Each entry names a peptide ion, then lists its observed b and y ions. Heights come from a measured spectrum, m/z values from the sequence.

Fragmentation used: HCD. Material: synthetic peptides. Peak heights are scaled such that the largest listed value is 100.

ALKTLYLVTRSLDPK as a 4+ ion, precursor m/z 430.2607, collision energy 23
147.11; 5 y_1 / 185.13; 3 b_2 / 244.17; 100 y_2
264.18; 1 b_5(2+) / 305.85; 1 y_8(3+) / 313.22; 1 b_3
343.54; 2 y_9(3+) / 345.71; 3 b_6(2+) / 397.90; 2 y_10(3+)
402.25; 3 b_7(2+) / 408.73; 6 y_7(2+) / 414.27; 2 b_4
451.79; 1 b_8(2+) / 458.27; 25 y_8(2+) / 492.29; 1 b_13(3+)
502.31; 1 b_9(2+) / 511.97; 5 y_13(3+) / 514.81; 25 y_9(2+)
527.36; 14 b_5 / 549.67; 3 y_14(3+) / 580.36; 1 b_10(2+)
596.34; 7 y_10(2+) / 623.88; 1 b_11(2+) / 652.88; 1 y_11(2+)
690.42; 23 b_6 / 703.41; 3 y_12(2+) / 767.45; 1 y_13(2+)
786.46; 7 b_14(2+) / 803.50; 7 b_7 / 816.46; 1 y_7

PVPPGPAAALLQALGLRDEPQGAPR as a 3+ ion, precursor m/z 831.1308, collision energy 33
175.12; 14 y_1 / 197.13; 50 b_2 / 272.17; 9 y_2
294.18; 9 b_3 / 400.23; 6 y_4 / 598.31; 6 y_11(2+)
625.34; 31 y_6 / 654.85; 5 y_12(2+) / 690.37; 10 y_13(2+)
754.38; 40 y_7 / 754.40; 40 y_14(2+) / 810.94; 30 y_15(2+)
867.49; 34 y_16(2+) / 869.41; 6 y_8 / 903.01; 51 y_17(2+)
938.52; 37 y_18(2+) / 974.04; 15 y_19(2+) / 1022.57; 37 y_20(2+)
1051.08; 54 y_21(2+) / 1099.61; 100 y_22(2+) / 1148.13; 61 y_23(2+)

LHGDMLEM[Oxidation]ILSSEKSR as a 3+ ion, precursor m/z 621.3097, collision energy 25
212.10; 1 b_4(2+) / 251.15; 34 b_2 / 308.17; 1 b_3
347.18; 3 y_6(2+) / 403.72; 5 y_7(2+) / 460.26; 3 y_8(2+)
472.20; 13 b_8(2+) / 519.29; 2 y_4 / 528.75; 5 b_9(2+)
533.78; 6 y_9(2+) / 585.29; 3 b_10(2+) / 606.32; 9 y_5
667.32; 2 b_6 / 693.35; 28 y_6 / 720.37; 3 y_12(2+)
777.88; 2 y_13(2+) / 796.37; 5 b_7 / 806.39; 100 y_14(2+)
874.92; 6 y_15(2+) / 919.52; 5 y_8 / 943.40; 10 b_8
1056.49; 6 b_9

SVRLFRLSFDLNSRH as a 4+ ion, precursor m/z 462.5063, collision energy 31
156.08; 18 y_1 / 187.11; 1 b_2 / 200.11; 2 y_3(2+)
257.13; 4 y_4(2+) / 312.18; 2 y_2 / 313.67; 6 y_5(2+)
320.53; 1 b_8(3+) / 343.21; 1 b_3 / 371.19; 1 y_6(2+)
380.23; 2 b_6(2+) / 399.21; 16 y_3 / 407.90; 1 b_10(3+)
436.78; 1 b_7(2+) / 456.29; 1 b_4 / 480.29; 8 b_8(2+)
488.24; 1 y_8(2+) / 513.25; 22 y_4 / 544.78; 1 y_9(2+)
553.83; 11 b_9(2+) / 564.65; 6 b_14(3+) / 611.34; 100 b_10(2+)
626.34; 2 y_5 / 667.88; 7 b_11(2+) / 724.90; 2 b_12(2+)
741.36; 1 y_6 / 768.42; 1 b_13(2+)

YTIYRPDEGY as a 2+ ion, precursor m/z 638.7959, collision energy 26
182.08; 14 y_1 / 239.10; 13 y_2 / 265.12; 39 b_2
368.15; 1 y_3 / 378.20; 3 b_3 / 506.74; 9 y_8(2+)
519.75; 3 b_8(2+) / 541.27; 1 b_4 / 548.26; 3 b_9(2+)
557.26; 2 y_9(2+) / 580.22; 15 y_5 / 697.37; 18 b_5
736.33; 23 y_6 / 794.42; 1 b_6 / 899.39; 84 y_7
909.45; 6 b_7 / 1012.47; 100 y_8 / 1038.49; 15 b_8
1095.51; 16 b_9 / 1113.52; 31 y_9

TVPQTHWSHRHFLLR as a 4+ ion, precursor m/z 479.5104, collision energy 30
175.12; 9 y_1 / 201.12; 33 b_2 / 288.20; 1 y_2
417.90; 3 y_9(3+) / 463.59; 3 y_10(3+) / 489.79; 4 y_7(2+)
497.27; 8 y_11(3+) / 533.31; 12 y_8(2+) / 539.96; 4 y_12(3+)
548.36; 1 y_4 / 572.31; 100 y_13(3+) / 626.35; 20 y_9(2+)
685.41; 4 y_5 / 694.88; 15 y_10(2+) / 745.40; 46 y_11(2+)
809.43; 17 y_12(2+)

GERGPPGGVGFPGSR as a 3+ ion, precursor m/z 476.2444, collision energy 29
175.12; 6 y_1 / 187.07; 1 b_2 / 208.62; 35 y_4(2+)
249.13; 7 b_5(2+) / 262.15; 2 y_2 / 282.15; 3 y_5(2+)
297.65; 3 b_6(2+) / 319.17; 10 y_3 / 326.16; 1 b_7(2+)
343.17; 2 b_3 / 354.67; 9 b_8(2+) / 400.19; 5 b_4
404.21; 5 b_9(2+) / 416.23; 100 y_4 / 432.72; 6 b_10(2+)
497.25; 4 b_5 / 506.25; 2 b_11(2+) / 563.29; 14 y_5
620.32; 81 y_6 / 620.83; 3 y_13(2+) / 651.32; 10 b_7
685.35; 1 y_14(2+) / 708.34; 59 b_8 / 719.38; 3 y_7
776.40; 5 y_8 / 807.41; 12 b_9 / 833.43; 7 y_9
864.43; 33 b_10 / 930.48; 3 y_10 / 1011.50; 5 b_11

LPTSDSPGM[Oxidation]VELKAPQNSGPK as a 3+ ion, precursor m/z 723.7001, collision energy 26
147.11; 1 y_1 / 211.14; 12 b_2 / 244.17; 2 y_2
301.19; 2 y_3 / 312.19; 6 b_3 / 364.19; 1 y_7(2+)
388.22; 1 y_4 / 399.22; 2 b_4 / 399.71; 2 y_8(2+)
463.76; 3 y_9(2+) / 502.26; 1 y_5 / 514.25; 5 b_5
520.30; 5 y_10(2+) / 584.82; 1 y_11(2+) / 601.28; 3 b_6
634.35; 1 y_12(2+) / 686.34; 100 b_13(2+) / 707.87; 1 y_13(2+)
721.86; 5 b_14(2+) / 727.37; 25 y_7 / 736.38; 1 y_14(2+)
755.36; 2 b_8 / 784.91; 22 y_15(2+) / 798.41; 19 y_8
828.42; 22 y_16(2+) / 885.94; 11 y_17(2+) / 902.39; 2 b_9
926.51; 7 y_9 / 929.45; 29 y_18(2+) / 979.98; 44 y_19(2+)
1001.46; 2 b_10 / 1028.50; 8 y_20(2+) / 1039.59; 4 y_10
1130.50; 4 b_11 / 1168.63; 2 y_11 / 1243.59; 2 b_12
1267.70; 1 y_12 / 1568.81; 1 y_15

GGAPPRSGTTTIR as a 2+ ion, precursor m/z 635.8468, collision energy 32
175.12; 100 y_1 / 186.09; 13 b_3 / 283.14; 15 b_4
490.30; 9 y_4 / 492.25; 10 b_11(2+) / 536.29; 10 b_6
543.31; 45 y_10(2+) / 648.37; 8 y_6 / 735.40; 24 y_7
882.44; 11 b_10 / 983.49; 35 b_11 / 1096.57; 42 b_12

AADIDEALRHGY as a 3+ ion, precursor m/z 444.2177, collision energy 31
143.08; 100 b_2 / 182.08; 42 y_1 / 239.10; 26 y_2
258.11; 31 b_3 / 266.63; 1 y_4(2+) / 323.18; 3 y_5(2+)
358.70; 17 y_6(2+) / 371.19; 1 b_4 / 376.16; 37 y_3
423.22; 34 y_7(2+) / 480.73; 81 y_8(2+) / 486.22; 1 b_5
532.26; 39 y_4 / 537.27; 57 y_9(2+) / 594.79; 93 y_10(2+)
615.26; 2 b_6 / 630.30; 44 y_11(2+) / 645.35; 37 y_5
716.38; 52 y_6 / 845.43; 38 y_7 / 955.48; 1 b_9
960.45; 92 y_8 / 1073.54; 4 y_9 / 1188.56; 1 y_10

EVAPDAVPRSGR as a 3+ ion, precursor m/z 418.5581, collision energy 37
175.12; 6 y_1 / 229.12; 7 b_2 / 232.14; 1 y_2
238.14; 1 y_4(2+) / 286.67; 18 y_5(2+) / 300.16; 1 b_3
319.17; 10 y_3 / 336.20; 6 y_6(2+) / 371.72; 100 y_7(2+)
429.23; 75 y_8(2+) / 475.27; 1 y_4 / 477.76; 63 y_9(2+)
513.28; 31 y_10(2+) / 562.81; 1 y_11(2+) / 572.33; 12 y_5
671.39; 1 y_6 / 742.43; 2 y_7 / 857.46; 2 y_8
954.51; 1 y_9